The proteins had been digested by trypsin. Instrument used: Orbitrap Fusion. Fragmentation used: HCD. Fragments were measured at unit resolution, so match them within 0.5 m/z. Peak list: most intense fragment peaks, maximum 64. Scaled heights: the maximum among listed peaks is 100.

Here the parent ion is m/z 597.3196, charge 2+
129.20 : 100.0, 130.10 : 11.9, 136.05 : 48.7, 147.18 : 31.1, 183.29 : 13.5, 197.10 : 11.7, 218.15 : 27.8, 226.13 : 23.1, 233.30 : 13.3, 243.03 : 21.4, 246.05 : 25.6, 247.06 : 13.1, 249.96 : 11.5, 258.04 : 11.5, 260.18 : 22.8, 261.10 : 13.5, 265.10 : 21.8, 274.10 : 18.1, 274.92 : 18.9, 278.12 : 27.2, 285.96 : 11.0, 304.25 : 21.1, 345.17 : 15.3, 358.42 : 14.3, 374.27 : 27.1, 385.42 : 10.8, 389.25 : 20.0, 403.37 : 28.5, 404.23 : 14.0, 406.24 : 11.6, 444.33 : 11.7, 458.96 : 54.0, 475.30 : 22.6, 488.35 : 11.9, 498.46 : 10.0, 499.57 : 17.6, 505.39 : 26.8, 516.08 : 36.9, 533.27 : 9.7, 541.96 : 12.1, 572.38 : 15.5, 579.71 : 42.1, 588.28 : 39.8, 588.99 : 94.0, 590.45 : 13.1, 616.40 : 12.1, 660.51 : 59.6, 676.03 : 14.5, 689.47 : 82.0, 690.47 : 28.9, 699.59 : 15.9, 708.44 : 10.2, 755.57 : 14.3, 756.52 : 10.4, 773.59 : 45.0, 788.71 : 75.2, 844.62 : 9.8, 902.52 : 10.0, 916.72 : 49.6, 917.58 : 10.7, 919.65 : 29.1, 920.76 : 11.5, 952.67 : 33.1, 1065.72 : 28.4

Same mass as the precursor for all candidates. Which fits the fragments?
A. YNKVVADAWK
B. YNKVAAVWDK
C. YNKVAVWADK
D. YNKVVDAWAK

Candidate D, YNKVVDAWAK.

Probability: 0.99
Ions assigned:
* 129.20 = y1-H2O
* 147.18 = y1
* 218.15 = y2
* 260.18 = b2-H2O
* 278.12 = b2
* 389.25 = b3-NH3
* 406.24 = b3
* 458.96 = y8++
* 475.30 = y4
* 488.35 = b4-NH3
* 505.39 = b4
* 516.08 = y9++
* 572.38 = y5-H2O
* 588.28 = precursor-H2O++
* 590.45 = y5
* 689.47 = y6
* 690.47 = y6 M+1
* 788.71 = y7
* 916.72 = y8
* 917.58 = y8 M+1